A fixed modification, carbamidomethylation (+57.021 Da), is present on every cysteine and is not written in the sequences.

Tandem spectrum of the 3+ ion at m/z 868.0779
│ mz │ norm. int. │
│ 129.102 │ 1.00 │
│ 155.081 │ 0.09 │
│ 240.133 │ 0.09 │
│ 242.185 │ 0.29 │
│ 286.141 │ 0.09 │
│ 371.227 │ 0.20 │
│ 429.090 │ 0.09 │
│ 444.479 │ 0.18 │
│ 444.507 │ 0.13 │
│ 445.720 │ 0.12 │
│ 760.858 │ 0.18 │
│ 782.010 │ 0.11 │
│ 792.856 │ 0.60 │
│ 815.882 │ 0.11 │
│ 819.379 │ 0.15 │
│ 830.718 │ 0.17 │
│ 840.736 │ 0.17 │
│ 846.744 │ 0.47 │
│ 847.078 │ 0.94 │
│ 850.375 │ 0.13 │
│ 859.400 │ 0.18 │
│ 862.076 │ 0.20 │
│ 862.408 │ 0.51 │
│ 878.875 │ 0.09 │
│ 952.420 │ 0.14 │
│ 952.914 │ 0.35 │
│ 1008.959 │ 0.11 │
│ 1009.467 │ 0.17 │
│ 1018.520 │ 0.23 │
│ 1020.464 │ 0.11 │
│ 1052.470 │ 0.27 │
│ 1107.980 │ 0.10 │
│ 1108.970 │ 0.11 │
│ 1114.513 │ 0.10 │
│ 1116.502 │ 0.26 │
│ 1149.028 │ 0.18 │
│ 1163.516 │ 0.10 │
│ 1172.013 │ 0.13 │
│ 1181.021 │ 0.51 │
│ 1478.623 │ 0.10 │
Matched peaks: 792.856: y12^2, 850.375: y13^2 +D, 878.875: y14^2 +G, 952.420: y15^2 +F, 1008.959: y16^2 +I, 1052.470: y17^2 +S, 1116.502: y18^2 +Q, 1181.021: y19^2 +E, 242.185: b2 +LK, 371.227: b3 +E, 1018.520: b9, 129.102: y1-H2O, 760.858: y12-CH4SO^2, 1107.980: y18-NH3^2, 1149.028: y19-CH4SO^2, 1172.013: y19-H2O^2, 846.744: precursor-CH4SO^3, 862.076: precursor-H2O^3, 862.408: precursor-NH3^3, 847.078: precursor-CH4SO^3 iso1, 1009.467: y16^2 iso1
Best candidate: LKEQSIFGDHRDEEEETHM[+15.9949]KK
Conf.: 0.90
PTMs: oxidation on M19; Elemental formula: C109H172N32O40S; Theoretical neutral mass: 2601.2129 Da; Precursor mass error: -0.4 ppm; Explained intensity: 72%; Species: Homo sapiens

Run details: The sample is from Homo sapiens. Conditions of this sample: clinical group: histologically normal; time: fetal; material: brain; extract: SDS-PAGE gel protein fractionation; method: gel fractionation, LTQ Orbitrap Velos; fraction: 08. The sample was digested using trypsin. Peptides were fragmented with HCD.